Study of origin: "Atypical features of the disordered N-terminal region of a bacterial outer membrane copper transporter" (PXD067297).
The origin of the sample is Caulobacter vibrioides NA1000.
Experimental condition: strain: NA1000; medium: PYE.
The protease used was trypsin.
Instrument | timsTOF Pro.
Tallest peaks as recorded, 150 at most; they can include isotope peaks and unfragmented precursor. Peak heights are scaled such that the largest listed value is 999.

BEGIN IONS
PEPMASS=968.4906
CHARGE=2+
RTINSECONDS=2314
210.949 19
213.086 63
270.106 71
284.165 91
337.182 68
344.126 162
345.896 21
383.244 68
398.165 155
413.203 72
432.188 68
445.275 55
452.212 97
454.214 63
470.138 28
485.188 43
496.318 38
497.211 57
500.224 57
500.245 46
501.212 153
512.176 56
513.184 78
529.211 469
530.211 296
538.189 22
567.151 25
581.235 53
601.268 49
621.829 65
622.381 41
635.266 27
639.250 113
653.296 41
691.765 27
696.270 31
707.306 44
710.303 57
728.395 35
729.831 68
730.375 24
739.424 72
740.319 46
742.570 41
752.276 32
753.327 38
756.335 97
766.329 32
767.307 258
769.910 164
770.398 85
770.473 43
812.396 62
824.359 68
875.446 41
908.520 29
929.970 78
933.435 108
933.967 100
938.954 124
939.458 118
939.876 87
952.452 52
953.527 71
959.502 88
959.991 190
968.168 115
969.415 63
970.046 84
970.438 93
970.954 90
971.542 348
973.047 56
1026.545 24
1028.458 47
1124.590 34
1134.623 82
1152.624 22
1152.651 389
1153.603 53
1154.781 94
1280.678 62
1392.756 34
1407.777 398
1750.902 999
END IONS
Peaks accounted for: 383.244 y3, 496.318 y4, 908.520 y8, 1152.651 y10, 1407.777 y13, 769.910 y14(2+), 1750.902 y16, 398.165 b4, 529.211 b5, 1028.458 b10, 512.176 b5-NH3, 696.270 b7-NH3, 766.329 b8-H2O, 767.307 b8-NH3, 501.212 a5, 959.502 parent-H2O(2+), 959.991 parent-NH3(2+), 213.086 int(PD), 344.126 int(PDM), 530.211 b5+i
Potential peptides:
- ANPDMPSAPFAVNQIVHK	high, 90%
Modified residues: none | Elemental formula: C86H134N24O25S | Calculated monoisotopic mass: 1934.9673 Da | Mass error: -0.3 ppm | Bond coverage: 7 of 17 | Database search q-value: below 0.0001 | Protein's organism: Caulobacter vibrioides | Observed mass: 1934.967 Da | Order taken from the database: A1-N2, P3-D4, P6-A8, P9-F10, A11-Q14, V16-K18